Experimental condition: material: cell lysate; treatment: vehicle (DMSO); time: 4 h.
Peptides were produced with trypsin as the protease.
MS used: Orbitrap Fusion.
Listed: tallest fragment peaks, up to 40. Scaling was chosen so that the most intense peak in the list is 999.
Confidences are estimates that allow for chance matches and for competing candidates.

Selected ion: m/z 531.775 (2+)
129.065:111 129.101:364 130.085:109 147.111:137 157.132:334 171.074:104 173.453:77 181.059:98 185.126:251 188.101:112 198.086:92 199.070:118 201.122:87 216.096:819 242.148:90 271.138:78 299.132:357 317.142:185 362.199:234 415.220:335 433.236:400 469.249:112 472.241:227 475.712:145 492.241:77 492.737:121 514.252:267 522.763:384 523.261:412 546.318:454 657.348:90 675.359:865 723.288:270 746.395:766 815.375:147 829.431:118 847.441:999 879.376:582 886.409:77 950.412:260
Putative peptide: TNTAELASGAK
Match confidence: high, 99%
Modifications: none | Elemental formula: C43H75N13O18 | Monoisotopic mass: 1061.5353 Da | Share of listed intensity explained: 77% | Bonds covered: 7 of 10 | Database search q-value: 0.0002 | Protein's organism: Enterocloster citroniae | Measured neutral mass: 1061.535 Da | Order not shown by the fragments: T1-N2, S8-A10
Annotation:
int(GA)	129.065
y1-H2O	129.101
y1-NH3	130.085
y1	147.111
int(LA-CO)	157.132
int(LA)	185.126
a2	188.101
b2-H2O	198.086
b2-NH3	199.070
y2-NH3	201.122
b2	216.096
b3-H2O	299.132
b3	317.142
y4	362.199
y9-H2O++	415.220
y5	433.236
y10-H2O++	472.241
precursor-H2O++	522.763
precursor-NH3++	523.261
y6	546.318
y7-H2O	657.348
y7	675.359
y8	746.395
y9-H2O	829.431
y9	847.441